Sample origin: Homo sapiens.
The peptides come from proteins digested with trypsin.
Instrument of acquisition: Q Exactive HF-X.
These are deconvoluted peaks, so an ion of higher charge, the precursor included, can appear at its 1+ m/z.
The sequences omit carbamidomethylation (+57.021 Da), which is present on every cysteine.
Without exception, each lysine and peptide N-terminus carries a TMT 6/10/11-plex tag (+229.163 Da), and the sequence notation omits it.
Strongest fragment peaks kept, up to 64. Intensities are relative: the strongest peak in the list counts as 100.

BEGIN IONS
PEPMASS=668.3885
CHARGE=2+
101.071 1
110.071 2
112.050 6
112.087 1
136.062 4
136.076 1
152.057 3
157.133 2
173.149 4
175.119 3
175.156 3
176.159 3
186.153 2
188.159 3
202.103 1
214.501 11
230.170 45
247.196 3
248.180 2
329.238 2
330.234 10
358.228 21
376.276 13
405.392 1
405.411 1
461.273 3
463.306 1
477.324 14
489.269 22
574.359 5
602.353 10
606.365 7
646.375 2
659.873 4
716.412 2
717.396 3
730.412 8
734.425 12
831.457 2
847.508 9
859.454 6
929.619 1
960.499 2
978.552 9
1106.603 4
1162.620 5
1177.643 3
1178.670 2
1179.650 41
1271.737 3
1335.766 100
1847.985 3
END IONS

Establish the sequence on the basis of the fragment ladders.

The precursor at m/z 668.3885, charge 2+, has a neutral mass of 1334.762 Da.

The y series is read from the C-terminus and starts from water plus a proton (19.018):
y1 376.276: +357.258 = K(+229.16)
y2 477.324: +101.048 = T
y3 606.365: +129.041 = E
y4 734.425: +128.060 = Q
y5 847.508: +113.083 = L/I
y6 978.552: +131.044 = M
Gap between the last y ion and the whole peptide (MH+): 357.22 = Q with the terminal +229.16

b series, reading in from the N-terminus, initial value a proton (1.007):
b1 358.228: +357.221 = Q with the terminal +229.16
b2 489.269: +131.041 = M
b3 602.353: +113.084 = L/I
b4 730.412: +128.059 = Q
b5 859.454: +129.042 = E
b6 960.499: +101.045 = T
Last b ion to whole peptide (MH+, less water): 357.26 = K(+229.16)

The matched sequence, QMIQETK, has a theoretical mass of 1334.763 Da. The masses do not tell L from I, so that choice is not read from the ladders.

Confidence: near certain
Peak assignments:
imm. Q 101.071
intact tag 230.170
a(1) 330.234
b(1) 358.228
y(1) 376.276
a(2) 461.273
y(2) 477.324
b(2) 489.269
a(3) 574.359
b(3) 602.353
y(3) 606.365
p-NH3^2+ 659.873
y(4)-H2O 716.412
y(4)-NH3 717.396
b(4) 730.412
y(4) 734.425
a(5) 831.457
y(5) 847.508
b(5) 859.454
b(6) 960.499
y(6) 978.552
p 1335.766